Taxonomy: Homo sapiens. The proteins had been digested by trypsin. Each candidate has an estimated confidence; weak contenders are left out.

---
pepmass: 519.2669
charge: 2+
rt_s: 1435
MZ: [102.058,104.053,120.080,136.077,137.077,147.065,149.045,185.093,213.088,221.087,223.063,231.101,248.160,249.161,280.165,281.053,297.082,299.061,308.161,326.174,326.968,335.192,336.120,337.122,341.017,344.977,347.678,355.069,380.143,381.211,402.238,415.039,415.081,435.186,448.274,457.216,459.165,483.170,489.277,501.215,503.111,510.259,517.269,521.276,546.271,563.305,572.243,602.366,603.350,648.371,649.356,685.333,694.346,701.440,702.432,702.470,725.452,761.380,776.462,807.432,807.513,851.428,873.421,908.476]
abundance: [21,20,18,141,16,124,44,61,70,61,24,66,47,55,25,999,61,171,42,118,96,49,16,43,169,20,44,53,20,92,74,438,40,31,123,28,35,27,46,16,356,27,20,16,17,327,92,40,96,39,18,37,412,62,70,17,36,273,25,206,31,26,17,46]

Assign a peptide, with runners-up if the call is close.
ETLMDLSTK, 99%

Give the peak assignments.
104.053	immonium M
213.088	b2-H2O
231.101	b2
248.160	y2
326.174	b3-H2O
335.192	y3
347.678	y6(2+)
448.274	y4
457.216	b4-H2O
510.259	prec-H2O(2+)
546.271	y5-NH3
563.305	y5
572.243	b5-H2O
685.333	b6-H2O
694.346	y6
807.432	y7
908.476	y8

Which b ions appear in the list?
b2.